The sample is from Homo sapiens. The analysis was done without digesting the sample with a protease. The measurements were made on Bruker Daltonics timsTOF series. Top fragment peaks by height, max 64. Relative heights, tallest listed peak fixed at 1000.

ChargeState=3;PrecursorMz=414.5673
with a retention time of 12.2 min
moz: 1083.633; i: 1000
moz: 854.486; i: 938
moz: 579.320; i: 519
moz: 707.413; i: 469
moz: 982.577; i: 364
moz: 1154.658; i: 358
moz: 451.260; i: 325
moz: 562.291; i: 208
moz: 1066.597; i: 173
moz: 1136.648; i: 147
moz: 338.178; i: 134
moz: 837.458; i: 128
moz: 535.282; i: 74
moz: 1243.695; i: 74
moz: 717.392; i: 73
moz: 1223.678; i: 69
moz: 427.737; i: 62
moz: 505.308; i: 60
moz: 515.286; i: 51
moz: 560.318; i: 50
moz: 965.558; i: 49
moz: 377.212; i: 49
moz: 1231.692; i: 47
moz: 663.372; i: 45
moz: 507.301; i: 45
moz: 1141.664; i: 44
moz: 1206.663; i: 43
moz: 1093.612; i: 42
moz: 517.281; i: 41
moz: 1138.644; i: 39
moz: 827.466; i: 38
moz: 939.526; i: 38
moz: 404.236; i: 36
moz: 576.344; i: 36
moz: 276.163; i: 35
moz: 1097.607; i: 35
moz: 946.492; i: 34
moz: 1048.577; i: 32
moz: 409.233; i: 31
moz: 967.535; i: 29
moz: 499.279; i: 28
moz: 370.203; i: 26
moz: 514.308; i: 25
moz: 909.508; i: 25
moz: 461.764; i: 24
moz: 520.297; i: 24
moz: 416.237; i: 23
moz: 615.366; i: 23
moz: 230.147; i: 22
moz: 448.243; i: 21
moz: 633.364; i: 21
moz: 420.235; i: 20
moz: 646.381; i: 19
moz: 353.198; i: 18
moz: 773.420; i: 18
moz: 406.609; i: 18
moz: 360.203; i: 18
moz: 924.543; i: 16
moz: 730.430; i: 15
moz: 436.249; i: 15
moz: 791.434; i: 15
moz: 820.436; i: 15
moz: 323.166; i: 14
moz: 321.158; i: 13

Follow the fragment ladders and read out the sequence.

Given a precursor m/z of 414.5673 and a charge of 3+, the neutral mass equals 1240.680 Da.

Here is the y series, read from the C-terminus and starting from water plus a proton (19.018):
y2 338.178: +319.160 = tentatively R + Y, order unknown
y3 451.260: +113.082 = L/I
y4 579.320: +128.060 = Q
y5 707.413: +128.093 = K
y6 854.486: +147.073 = F
y7 982.577: +128.091 = K
y8 1083.633: +101.056 = T
y9 1154.658: +71.025 = A
From the end of the y ladder to the whole peptide (MH+): 87.03 = S

Beginning at a proton (1.007), read the b ions from the N-terminus:
b 535.282: +534.275 = an unresolved gap
b 663.372: +128.090 = K
b 791.434: +128.062 = Q
Beyond the last b ion, up to the whole peptide (MH+, less water): 432.24 = an unresolved gap

These steps get as far as SATKFKQL<319.160>, leaving the gaps open. L stands for leucine or isoleucine, which have the same mass.

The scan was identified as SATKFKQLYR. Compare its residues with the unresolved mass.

Gap 319.160 -> YR (319.164)
The peptide's calculated mass is 1240.693 Da.

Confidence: 0.99
Assignments: 230.15 -> int. TK, 276.16 -> int. KF, 321.16 -> y2-NH3, 338.18 -> y2, 370.20 -> b4-H2O, 377.21 -> int. TKF, 427.74 -> y6 2+, 451.26 -> y3, 505.31 -> int. TKFK, 517.28 -> b5-H2O, 535.28 -> b5, 562.29 -> y4-NH3, 579.32 -> y4, 663.37 -> b6, 707.41 -> y5, 773.42 -> b7-H2O, 791.43 -> b7, 837.46 -> y6-NH3, 854.49 -> y6, 965.56 -> y7-NH3, 982.58 -> y7, 1066.60 -> y8-NH3, 1083.63 -> y8, 1136.65 -> y9-H2O, 1154.66 -> y9